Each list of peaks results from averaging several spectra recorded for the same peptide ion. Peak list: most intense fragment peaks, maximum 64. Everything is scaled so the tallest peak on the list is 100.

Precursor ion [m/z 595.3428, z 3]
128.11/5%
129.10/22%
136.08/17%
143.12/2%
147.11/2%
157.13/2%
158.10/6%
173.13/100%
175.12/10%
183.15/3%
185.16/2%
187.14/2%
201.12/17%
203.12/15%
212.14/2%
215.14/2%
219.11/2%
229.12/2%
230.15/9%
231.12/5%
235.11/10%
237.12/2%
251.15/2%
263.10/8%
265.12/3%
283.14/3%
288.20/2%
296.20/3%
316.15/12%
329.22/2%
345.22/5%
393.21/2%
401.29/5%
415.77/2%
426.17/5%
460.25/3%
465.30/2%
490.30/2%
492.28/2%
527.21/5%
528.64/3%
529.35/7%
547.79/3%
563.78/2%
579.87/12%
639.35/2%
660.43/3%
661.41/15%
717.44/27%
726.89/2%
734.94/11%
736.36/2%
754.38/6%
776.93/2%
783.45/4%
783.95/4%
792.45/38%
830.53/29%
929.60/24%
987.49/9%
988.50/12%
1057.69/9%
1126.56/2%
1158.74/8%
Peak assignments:
imm Y: 136.08
a2: 173.13
y1: 175.12
b2: 201.12
TK-18 internal: 212.14
ID internal: 229.12
TK internal: 230.15
DF-28 internal: 235.11
YT-28 internal: 237.12
DF internal: 263.10
YT internal: 265.12
y2: 288.20
b3: 316.15
TKV internal: 329.22
YTK internal: 393.21
y3: 401.29
y7^2: 415.77
DFY internal: 426.17
y8^2: 465.30
y12^3: 490.30
YTKV internal: 492.28
DFYT internal: 527.21
y13^3: 528.64
y9^2: 529.35
y10^2: 579.87
y5: 660.43
y11^2: 661.41
y6: 717.44
y12^2: 734.94
y13-18^2: 783.45
y13-17^2: 783.95
y13^2: 792.45
y7: 830.53
y8: 929.60
y9: 1057.69
y10: 1158.74
Best match: SIDFYTKVLGMKLLR, 99%
Mods: none
Monoisotopic mass: 1783.0066 Da
Intensity explained: 77%
Bond coverage: 12 of 14
Protein match: Lactoylglutathione lyase (gloA, P0AC81)
Residues: 16-30
Protein's organism: Escherichia coli

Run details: In terms of species, the sample is from Escherichia coli. Fragmentation mode: HCD.